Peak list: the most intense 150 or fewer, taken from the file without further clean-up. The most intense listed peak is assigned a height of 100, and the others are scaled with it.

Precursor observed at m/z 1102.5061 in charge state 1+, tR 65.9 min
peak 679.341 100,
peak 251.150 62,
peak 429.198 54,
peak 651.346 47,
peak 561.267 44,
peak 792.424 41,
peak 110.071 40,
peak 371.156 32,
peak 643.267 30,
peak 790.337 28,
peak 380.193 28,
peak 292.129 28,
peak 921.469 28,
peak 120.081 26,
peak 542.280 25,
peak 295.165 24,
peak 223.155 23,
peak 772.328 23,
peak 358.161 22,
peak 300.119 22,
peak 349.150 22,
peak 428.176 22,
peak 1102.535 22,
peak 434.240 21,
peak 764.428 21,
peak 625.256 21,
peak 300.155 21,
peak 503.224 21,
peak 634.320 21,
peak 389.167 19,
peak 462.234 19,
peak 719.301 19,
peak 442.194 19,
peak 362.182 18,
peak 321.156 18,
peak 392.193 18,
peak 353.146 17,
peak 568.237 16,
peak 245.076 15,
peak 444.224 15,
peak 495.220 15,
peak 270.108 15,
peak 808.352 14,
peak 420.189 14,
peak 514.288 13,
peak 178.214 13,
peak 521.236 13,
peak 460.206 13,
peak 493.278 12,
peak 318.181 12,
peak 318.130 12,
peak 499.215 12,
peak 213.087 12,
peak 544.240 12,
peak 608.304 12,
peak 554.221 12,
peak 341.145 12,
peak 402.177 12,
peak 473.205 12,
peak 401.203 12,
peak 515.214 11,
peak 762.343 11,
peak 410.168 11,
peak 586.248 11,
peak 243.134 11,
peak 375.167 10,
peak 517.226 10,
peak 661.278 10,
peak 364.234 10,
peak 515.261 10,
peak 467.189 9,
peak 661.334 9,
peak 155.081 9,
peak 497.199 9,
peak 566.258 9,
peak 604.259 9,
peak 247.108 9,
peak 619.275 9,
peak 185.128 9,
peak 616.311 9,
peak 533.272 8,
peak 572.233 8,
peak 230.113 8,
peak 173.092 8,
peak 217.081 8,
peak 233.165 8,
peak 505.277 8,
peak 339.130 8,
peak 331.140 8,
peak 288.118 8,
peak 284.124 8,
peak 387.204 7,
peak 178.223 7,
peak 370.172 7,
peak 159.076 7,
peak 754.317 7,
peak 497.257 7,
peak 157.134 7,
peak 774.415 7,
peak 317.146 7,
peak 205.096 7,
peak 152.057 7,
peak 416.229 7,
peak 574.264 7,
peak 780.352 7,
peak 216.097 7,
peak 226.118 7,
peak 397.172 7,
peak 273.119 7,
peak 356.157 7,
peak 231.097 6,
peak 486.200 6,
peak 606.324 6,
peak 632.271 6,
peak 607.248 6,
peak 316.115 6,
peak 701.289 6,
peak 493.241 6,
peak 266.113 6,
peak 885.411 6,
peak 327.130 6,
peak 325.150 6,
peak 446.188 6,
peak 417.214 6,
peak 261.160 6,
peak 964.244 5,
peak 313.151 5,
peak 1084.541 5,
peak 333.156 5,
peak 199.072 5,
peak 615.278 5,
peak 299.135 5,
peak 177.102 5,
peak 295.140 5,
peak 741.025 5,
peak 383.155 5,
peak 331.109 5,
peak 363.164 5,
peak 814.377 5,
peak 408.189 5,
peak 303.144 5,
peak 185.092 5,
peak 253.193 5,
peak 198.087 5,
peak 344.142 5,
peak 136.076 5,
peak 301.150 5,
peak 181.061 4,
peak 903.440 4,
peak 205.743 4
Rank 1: ASETAGSGFLY (high, 90%)
Formula: C49H71N11O18; Calculated monoisotopic mass: 1101.4979 Da; Precursor error: +0.9 ppm; Share of listed intensity explained: 13%; Backbone bonds with an ion: 8 of 10; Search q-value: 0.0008; From protein: Ubiquitin carboxyl-terminal hydrolase 32 (USP32, Q8NFA0); Position in protein: 471-481; Species: Homo sapiens; Order not fixed by the main ion series: A1-S2, L10-Y11
Interpreted peaks: 643.267 is b8-H2O, 790.337 is b9-H2O, 120.081 is imm(F), 295.165 is y2, 389.167 is b4, 442.194 is b5-H2O, 808.352 is b9, 460.206 is b5, 499.215 is b6-H2O, 586.248 is b7-H2O, 517.226 is b6, 661.278 is b8, 604.259 is b7, 288.118 is b3, 159.076 is b2, 780.352 is a9, 136.076 is imm(Y)

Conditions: Sample species: Homo sapiens. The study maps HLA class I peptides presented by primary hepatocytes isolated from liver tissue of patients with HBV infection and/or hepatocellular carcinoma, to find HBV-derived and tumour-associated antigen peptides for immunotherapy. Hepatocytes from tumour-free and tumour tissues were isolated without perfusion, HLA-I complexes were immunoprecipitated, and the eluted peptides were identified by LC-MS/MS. Sample preparation did not include digestion with a protease. Which instrument and fragmentation? Orbitrap Fusion Lumos and HCD.